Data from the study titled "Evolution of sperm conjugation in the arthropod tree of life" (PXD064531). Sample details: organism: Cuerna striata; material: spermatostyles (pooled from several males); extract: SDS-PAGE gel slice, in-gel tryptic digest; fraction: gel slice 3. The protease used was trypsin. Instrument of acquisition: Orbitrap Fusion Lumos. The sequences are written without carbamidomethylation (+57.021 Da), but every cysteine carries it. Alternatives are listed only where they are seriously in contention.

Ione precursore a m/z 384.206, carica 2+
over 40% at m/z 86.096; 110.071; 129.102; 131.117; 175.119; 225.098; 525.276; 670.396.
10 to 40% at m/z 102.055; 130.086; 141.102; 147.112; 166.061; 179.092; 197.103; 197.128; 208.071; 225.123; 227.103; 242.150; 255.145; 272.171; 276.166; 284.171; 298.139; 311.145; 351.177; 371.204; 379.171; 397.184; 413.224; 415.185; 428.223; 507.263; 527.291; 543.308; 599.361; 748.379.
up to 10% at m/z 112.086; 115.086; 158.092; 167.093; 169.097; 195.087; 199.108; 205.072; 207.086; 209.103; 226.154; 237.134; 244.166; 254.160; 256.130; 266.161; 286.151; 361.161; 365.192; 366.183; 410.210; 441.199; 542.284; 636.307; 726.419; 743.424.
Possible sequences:
1) SHPEAVK: likely, 65%
2) another sequence or form: unlikely, 35%
Peak identities: imm(H) 110.071, y1-H2O 129.102, b2 225.098, y1 147.112, y5 543.308, a2 197.103, y1-NH3 130.086, imm(E) 102.055, b2-H2O 207.086